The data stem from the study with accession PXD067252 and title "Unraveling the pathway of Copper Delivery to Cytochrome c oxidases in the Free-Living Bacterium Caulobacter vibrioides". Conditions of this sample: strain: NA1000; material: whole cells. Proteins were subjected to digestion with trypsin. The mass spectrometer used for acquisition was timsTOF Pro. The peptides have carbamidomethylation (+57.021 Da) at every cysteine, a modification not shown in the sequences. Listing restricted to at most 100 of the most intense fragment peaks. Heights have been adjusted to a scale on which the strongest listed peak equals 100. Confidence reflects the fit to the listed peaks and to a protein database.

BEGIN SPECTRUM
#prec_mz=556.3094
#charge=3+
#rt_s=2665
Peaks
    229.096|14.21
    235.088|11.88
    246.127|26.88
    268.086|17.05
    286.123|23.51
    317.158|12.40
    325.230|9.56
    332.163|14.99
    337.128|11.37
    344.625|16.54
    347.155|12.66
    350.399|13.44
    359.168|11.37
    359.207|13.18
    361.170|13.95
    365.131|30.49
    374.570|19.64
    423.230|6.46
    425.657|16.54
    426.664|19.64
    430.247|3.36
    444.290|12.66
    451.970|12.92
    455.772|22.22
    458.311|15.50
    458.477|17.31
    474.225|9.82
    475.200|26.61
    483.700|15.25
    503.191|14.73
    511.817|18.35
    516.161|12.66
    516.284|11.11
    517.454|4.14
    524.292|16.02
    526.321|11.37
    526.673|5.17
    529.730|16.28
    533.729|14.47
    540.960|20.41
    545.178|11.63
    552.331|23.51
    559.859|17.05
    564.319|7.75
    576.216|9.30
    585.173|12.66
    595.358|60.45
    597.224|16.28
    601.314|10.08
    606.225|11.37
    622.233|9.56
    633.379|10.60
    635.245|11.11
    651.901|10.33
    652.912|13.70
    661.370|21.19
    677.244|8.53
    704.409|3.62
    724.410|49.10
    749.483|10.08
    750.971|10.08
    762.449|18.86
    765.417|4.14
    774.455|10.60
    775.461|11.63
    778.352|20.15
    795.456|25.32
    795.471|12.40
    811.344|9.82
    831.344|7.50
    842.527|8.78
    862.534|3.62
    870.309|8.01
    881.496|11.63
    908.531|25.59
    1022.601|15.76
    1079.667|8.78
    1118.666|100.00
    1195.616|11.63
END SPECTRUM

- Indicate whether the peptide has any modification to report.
  No modification to report.

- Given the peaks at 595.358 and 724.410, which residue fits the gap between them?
  Gap 129.052: glutamate (E), residue mass 129.043.

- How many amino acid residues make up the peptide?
  Length: 15 residues.

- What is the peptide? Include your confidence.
  GFCLAPLLAEHLVAR - 0.99

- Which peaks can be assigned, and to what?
  458.311 = y4; 595.358 = y5; 724.410 = y6; 795.456 = y7; 908.531 = y8; 1118.666 = y10; 651.901 = y12^2; 365.131 = b3; 337.128 = a3; 661.370 = internal PLLAEH

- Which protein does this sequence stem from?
  tRNA 5-methylaminomethyl-2-thiouridine biosynthesis bifunctional protein MnmC (mnmC, Q9AA58), residues 547 to 561.

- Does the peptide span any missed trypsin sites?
  Missed sites: 0.